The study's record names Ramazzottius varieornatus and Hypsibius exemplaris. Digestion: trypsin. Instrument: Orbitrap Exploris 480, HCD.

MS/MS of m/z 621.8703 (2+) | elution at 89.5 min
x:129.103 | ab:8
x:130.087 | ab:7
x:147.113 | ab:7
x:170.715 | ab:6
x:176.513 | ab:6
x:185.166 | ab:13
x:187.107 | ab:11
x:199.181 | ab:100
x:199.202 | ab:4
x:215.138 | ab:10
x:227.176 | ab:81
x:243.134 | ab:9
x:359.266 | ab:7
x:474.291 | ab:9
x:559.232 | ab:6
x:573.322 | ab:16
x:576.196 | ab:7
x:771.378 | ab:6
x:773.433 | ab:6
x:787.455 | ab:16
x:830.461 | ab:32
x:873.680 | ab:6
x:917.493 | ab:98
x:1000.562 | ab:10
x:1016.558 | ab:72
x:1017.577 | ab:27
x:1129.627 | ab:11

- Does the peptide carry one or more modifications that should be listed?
  No, nothing to report.

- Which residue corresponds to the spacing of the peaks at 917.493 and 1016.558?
  The gap comes to 99.065. The residue that fits is valine (V), residue mass 99.068.

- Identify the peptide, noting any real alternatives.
  LLVSGDAIDLVK
Reliability: 0.99

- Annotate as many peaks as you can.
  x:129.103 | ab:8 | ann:y1-H2O
x:130.087 | ab:7 | ann:y1-NH3
x:147.113 | ab:7 | ann:y1
x:170.715 | ab:6 | ann:?
x:176.513 | ab:6 | ann:?
x:185.166 | ab:13 | ann:?
x:187.107 | ab:11 | ann:internal VS
x:199.181 | ab:100 | ann:a2
x:199.202 | ab:4 | ann:?
x:215.138 | ab:10 | ann:?
x:227.176 | ab:81 | ann:b2
x:243.134 | ab:9 | ann:?
x:359.266 | ab:7 | ann:y3
x:474.291 | ab:9 | ann:y4
x:559.232 | ab:6 | ann:?
x:573.322 | ab:16 | ann:?
x:576.196 | ab:7 | ann:?
x:771.378 | ab:6 | ann:?
x:773.433 | ab:6 | ann:y7
x:787.455 | ab:16 | ann:?
x:830.461 | ab:32 | ann:y8
x:873.680 | ab:6 | ann:?
x:917.493 | ab:98 | ann:y9
x:1000.562 | ab:10 | ann:?
x:1016.558 | ab:72 | ann:y10
x:1017.577 | ab:27 | ann:?
x:1129.627 | ab:11 | ann:?

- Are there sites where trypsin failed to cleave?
  Count: 0.

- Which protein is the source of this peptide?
  AP-2 complex subunit alpha (RvY_09400-1, A0A1D1V9A9, Ramazzottius varieornatus), residues 153 to 164 (shared; other genes: 1).

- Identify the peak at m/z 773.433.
  m/z 773.433 is y7: the last 7 residues (DAIDLVK), charge 1+.

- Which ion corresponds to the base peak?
  At m/z 199.181 the ion is a2, which denotes the first 2 residues (LL), charge 1+, minus CO.